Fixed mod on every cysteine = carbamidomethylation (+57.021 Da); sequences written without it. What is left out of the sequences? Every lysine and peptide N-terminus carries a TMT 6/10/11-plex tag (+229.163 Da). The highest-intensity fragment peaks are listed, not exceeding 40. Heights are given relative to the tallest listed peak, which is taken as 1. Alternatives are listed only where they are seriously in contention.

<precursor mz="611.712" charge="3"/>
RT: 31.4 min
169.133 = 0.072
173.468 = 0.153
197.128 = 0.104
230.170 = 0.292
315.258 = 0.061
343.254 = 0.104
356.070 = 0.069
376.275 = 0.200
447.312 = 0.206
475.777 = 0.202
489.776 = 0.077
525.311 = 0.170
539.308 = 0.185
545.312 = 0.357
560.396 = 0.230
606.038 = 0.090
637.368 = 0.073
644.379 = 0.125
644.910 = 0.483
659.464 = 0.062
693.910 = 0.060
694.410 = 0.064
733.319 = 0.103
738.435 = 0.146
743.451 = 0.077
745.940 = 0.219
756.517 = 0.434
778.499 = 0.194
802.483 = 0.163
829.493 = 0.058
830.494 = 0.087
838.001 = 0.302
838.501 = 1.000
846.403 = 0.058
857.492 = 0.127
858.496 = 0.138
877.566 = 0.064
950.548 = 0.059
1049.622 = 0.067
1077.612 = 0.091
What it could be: not identified

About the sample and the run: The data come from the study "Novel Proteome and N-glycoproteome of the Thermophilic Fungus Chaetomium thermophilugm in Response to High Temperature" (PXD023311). Taxon: Thermochaetoides thermophila. Experimental condition: strain: CGMCC 3.17990; material: mycelium; medium: CCM medium; time: 3 days growth; temperature: 30, 50 and 55 °C mixed in one TMT set; fraction: 4. The peptides result from digestion with trypsin. Tandem mass spectra were obtained on Q Exactive Plus by means of HCD fragmentation.